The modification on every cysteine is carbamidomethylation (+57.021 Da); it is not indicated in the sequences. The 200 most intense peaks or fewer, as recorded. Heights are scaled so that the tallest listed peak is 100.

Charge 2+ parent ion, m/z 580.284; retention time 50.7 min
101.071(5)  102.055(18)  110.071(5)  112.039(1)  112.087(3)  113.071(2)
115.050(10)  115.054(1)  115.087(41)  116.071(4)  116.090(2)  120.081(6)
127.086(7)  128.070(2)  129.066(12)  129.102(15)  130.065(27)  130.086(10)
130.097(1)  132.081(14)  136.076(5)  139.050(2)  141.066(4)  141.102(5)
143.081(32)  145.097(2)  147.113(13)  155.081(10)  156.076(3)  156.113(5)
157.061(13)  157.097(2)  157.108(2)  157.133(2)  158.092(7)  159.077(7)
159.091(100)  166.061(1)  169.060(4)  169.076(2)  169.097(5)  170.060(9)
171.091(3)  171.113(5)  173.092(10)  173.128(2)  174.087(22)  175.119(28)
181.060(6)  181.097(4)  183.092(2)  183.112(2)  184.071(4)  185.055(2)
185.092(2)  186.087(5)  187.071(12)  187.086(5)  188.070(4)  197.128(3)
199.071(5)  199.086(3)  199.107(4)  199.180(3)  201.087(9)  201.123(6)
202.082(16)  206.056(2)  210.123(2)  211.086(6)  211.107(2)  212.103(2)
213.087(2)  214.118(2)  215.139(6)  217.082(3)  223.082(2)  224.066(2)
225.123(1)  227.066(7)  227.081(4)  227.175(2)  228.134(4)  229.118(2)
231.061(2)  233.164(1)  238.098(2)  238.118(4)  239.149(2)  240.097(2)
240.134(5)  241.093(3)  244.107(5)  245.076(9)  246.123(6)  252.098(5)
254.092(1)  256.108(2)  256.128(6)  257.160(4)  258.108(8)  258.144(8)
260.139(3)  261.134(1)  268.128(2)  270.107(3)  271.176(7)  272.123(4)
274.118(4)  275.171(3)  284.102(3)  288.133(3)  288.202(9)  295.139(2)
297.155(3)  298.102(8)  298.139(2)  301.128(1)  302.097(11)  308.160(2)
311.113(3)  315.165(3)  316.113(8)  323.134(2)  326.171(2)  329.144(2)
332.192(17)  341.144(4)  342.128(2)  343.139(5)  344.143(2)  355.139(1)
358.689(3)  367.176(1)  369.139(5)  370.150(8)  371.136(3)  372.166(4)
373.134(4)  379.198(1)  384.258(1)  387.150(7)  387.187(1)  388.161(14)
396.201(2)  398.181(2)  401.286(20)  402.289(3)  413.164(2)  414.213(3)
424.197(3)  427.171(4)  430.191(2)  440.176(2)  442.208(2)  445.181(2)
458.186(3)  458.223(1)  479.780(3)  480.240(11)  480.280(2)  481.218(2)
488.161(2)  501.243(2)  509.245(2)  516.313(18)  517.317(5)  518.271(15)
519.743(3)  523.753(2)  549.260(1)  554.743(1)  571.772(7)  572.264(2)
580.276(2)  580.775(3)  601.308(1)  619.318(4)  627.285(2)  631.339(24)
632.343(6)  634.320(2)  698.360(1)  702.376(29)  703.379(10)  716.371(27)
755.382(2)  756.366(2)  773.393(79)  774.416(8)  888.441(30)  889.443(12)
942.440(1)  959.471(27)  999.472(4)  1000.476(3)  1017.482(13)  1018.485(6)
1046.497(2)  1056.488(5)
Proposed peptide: AAEDAADDILR
Match confidence: high
Mods: none
Elemental formula: C47H78N14O20
Intensity explained: 30%
Precursor neutral mass: 1158.553 Da
Residues the ladder does not order: none
Interpreted peaks: {"102.06": "E immonium", "112.09": "R-NH3 immonium", "115.09": "a2", "116.09": "a2 13C", "143.08": "b2", "157.11": "y1-H2O", "158.09": "y1-NH3", "175.12": "y1", "258.11": "int(DAA)", "271.18": "y2-NH3", "272.12": "b3", "288.20": "y2", "298.10": "int(AED-H2O)", "302.10": "int(ADD)", "316.11": "int(AED)", "344.14": "int(DDI)", "369.14": "b4-H2O", "373.13": "int(DAAD)", "384.26": "y3-NH3", "387.15": "b4", "401.29": "y3", "402.29": "y3 13C", "430.19": "a5", "440.18": "b5-H2O", "458.19": "b5", "509.25": "y9 2+", "516.31": "y4", "517.32": "y4 13C", "571.77": "prec-NH3 2+", "631.34": "y5", "632.34": "y5 13C", "702.38": "y6", "703.38": "y6 13C", "888.44": "y8", "889.44": "y8 13C", "999.47": "y9-H2O", "1000.48": "y9-H2O 13C", "1017.48": "y9", "1018.49": "y9 13C"}
Another precursor seems to contribute: NSWGPTWGQK (2+, m/z 580.78): y1 147.11, b2 202.08, y2 275.17, y3 332.19, b3 388.16, b4 445.18, y4 518.27, y5 619.32, y6 716.37, y7 773.39, y8 959.47, y9 1046.50

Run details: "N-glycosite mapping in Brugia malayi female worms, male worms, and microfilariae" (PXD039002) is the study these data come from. The material is from Brugia malayi. Recorded for this sample: material: microfilariae; time: microfilariae; treatment: PNGase F deglycosylation in 18O water; extract: total tryptic peptides (no enrichment). Digestion enzyme: trypsin. Spectra were recorded on Q Exactive using HCD fragmentation.